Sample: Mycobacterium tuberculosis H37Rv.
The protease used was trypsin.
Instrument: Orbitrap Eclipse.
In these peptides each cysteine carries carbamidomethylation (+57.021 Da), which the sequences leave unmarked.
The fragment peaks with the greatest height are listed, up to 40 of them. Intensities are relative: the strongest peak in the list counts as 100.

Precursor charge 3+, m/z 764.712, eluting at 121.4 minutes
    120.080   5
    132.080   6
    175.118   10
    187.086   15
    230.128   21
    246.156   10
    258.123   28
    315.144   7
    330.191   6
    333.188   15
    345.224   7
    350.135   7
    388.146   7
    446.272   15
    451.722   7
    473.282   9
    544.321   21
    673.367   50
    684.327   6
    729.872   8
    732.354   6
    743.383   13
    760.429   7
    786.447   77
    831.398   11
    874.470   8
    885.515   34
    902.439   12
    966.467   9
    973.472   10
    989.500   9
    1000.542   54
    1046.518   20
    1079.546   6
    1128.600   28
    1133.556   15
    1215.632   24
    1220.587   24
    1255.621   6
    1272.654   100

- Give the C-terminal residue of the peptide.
  R = arginine.

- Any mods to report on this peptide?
  Negative.

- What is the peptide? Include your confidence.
  AGIQGADAFAAVSSGDNSNIISAR (very strong)

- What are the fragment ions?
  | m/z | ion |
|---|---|
| 1220.587 | y12 |
| 1046.518 | y10 |
| 1133.556 | y11 |
| 333.188 | y3 |
| 446.272 | y4 |
| 902.439 | b10 |
| 831.398 | b9 |
| 973.472 | b11 |
| 246.156 | y2 |
| 175.118 | y1 |
| 989.500 | y9 |
| 874.470 | y8 |
| 760.429 | y7 |
| 684.327 | b8 |
| 120.080 | imm. F |
Probably mixed in: AWGSQDVIEAQVAR [z=2] - b2 258.123, b3 315.144, y3 345.224, y4 473.282, y5 544.321, y6 673.367, y7 786.447, y8 885.515, y9 1000.542, y10 1128.600, y11 1215.632, y12 1272.654